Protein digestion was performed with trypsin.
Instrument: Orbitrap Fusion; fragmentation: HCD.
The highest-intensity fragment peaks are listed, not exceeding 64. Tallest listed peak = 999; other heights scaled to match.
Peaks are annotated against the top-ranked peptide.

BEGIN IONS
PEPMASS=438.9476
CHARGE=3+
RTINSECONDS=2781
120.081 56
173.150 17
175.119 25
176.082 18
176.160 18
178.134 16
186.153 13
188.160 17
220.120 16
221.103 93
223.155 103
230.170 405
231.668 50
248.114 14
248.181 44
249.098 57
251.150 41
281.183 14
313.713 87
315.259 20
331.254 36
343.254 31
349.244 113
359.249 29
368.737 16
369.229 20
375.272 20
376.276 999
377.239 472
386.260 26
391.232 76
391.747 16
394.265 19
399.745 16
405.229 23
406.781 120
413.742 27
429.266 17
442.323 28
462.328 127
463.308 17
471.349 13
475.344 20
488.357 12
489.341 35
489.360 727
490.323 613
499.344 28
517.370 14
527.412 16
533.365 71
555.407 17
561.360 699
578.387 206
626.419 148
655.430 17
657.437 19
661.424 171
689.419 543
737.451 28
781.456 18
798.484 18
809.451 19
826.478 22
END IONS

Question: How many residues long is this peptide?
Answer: Number of residues: 7.

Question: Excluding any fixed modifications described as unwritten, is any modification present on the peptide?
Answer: Yes, specifically a TMT 6/10/11-plex tag on the N-terminus and a TMT 6/10/11-plex tag on K7.

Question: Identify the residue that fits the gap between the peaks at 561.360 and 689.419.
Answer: Delta = 128.059; match: glutamine (Q) (residue mass 128.059).

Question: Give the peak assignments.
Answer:
376.276  y(1)
489.360  y(2)
626.419  y(3)
313.713  y(3)^2
377.239  b(1)
490.323  b(2)
561.360  b(3)
689.419  b(4)
826.478  b(5)
413.742  b(5)^2
359.249  y(1)-17
471.349  y(2)-18
737.451  y(4)-17
369.229  y(4)-17^2
809.451  b(5)-17
405.229  b(5)-17^2
349.244  a(1)
462.328  a(2)
533.365  a(3)
661.424  a(4)
798.484  a(5)
223.155  int(HI-28)
251.150  int(HI)
120.081  immonium F
230.170  intact tag

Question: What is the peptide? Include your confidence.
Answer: (tmt)-FIAQHIK(tmt)
Certainty: 0.99